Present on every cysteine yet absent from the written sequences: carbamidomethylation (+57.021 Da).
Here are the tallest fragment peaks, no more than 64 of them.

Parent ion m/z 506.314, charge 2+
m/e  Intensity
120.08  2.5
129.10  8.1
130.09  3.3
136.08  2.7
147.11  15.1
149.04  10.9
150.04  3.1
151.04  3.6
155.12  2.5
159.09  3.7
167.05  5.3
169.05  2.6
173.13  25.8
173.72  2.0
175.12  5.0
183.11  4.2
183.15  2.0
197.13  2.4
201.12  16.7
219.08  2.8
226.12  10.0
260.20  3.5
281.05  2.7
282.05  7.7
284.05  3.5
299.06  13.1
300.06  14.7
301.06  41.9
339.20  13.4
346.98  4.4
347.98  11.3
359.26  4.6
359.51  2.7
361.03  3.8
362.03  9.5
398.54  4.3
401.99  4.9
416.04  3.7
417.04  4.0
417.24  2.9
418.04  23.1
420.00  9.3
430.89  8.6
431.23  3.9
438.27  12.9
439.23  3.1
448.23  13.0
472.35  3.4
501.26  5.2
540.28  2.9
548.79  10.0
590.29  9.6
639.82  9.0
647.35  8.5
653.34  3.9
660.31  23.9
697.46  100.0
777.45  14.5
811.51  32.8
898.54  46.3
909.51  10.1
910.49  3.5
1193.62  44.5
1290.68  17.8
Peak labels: 147.11 -> y1, 260.20 -> y2, 359.26 -> y3, 472.35 -> y4, 697.46 -> y6, 811.51 -> y7, 898.54 -> y8, 201.12 -> b2, 540.28 -> b5, 129.10 -> y1-18, 130.09 -> y1-17, 183.11 -> b2-18, 173.13 -> a2, 339.20 -> internal-PQI, 438.27 -> internal-PQIV
Proposed sequence: LSNPQIVLK
Confidence in the match: very high
PTMs: none | Chemical formula: C46H82N12O13 | Calculated monoisotopic mass: 1010.6124 Da | Matched intensity: 41% | Bond coverage: 7 of 8 | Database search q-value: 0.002 | Protein: Uncharacterized protein LOC113492539 isoform X1 (LOC113492539, A0A7E5VC03) | Protein positions: 378-386 | Order not shown by the fragments: P4-Q5

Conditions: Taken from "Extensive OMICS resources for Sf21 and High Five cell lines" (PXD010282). The study's record names Spodoptera frugiperda and Trichoplusia ni. Recorded for this sample: strain: High Five; material: cells; extract: tryptic peptides, high pH reversed-phase prefractionated; method: MaxQuant Andromeda peak list, HCD FTMS. The protease here was trypsin. Processing: isotope clusters collapsed and converted to charge 1; other peaks left as measured.